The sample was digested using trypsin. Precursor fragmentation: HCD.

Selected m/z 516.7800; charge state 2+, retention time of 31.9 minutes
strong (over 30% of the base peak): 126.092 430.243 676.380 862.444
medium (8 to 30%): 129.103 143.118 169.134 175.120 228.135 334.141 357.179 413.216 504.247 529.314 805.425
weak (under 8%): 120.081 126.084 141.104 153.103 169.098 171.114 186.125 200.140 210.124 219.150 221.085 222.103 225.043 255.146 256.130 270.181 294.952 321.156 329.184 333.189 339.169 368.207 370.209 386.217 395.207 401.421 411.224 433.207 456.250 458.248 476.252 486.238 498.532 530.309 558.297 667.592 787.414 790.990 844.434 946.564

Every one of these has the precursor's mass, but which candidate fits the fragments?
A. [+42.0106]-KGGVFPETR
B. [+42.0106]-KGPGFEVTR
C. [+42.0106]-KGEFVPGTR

Option C.

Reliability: confident
Marked peaks:
immonium F	120.08
a1	143.12
b1	171.11
y1	175.12
a2	200.14
b2-H2O	210.12
b2	228.14
internal-PGT	256.13
a3	329.18
y3	333.19
internal-GEF	334.14
b3-H2O	339.17
b3	357.18
y4-NH3	413.22
y4	430.24
internal-GEFV	433.21
a4	476.25
b4-H2O	486.24
b4	504.25
y5	529.31
y6	676.38
y7-H2O	787.41
y7	805.43
y8-H2O	844.43
y8	862.44